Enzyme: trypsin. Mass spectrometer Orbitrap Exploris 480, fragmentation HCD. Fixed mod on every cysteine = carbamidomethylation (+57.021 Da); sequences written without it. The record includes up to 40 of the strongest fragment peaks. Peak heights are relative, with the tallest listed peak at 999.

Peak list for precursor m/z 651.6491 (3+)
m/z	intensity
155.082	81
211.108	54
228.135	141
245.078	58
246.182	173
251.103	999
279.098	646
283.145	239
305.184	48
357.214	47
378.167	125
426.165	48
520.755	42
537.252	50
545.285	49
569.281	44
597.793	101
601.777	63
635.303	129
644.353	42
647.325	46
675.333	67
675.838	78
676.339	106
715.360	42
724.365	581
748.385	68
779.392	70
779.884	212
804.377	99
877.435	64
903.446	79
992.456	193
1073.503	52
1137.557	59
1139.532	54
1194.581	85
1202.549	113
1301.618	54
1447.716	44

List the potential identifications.
DYVQPGVGPHVEGQDEVK (confidence 99%)

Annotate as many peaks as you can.
- internal PG, 155.082
- internal VQ, 228.135
- internal DE, 245.078
- y2, 246.182
- a2, 251.103
- b2, 279.098
- y3-H2O, 357.214
- b3, 378.167
- y9²⁺, 520.755
- internal PGVGPH, 545.285
- y10²⁺, 569.281
- y11²⁺, 597.793
- y12²⁺, 647.325
- y6, 675.333
- y13²⁺, 675.838
- y13²⁺ M+1, 676.339
- y14-H2O²⁺, 715.360
- y14²⁺, 724.365
- y15-H2O²⁺, 779.392
- y15-NH3²⁺, 779.884
- y7, 804.377
- y8, 903.446
- y10, 1137.557
- y11, 1194.581
- y14, 1447.716
Apparently also in the isolation window: YFDEISQDTGK, charge 2, m/z 651.80; its peaks: y3 305.184, b3 426.165, y6 635.303, y7 748.385, y9 992.456, y10 1139.532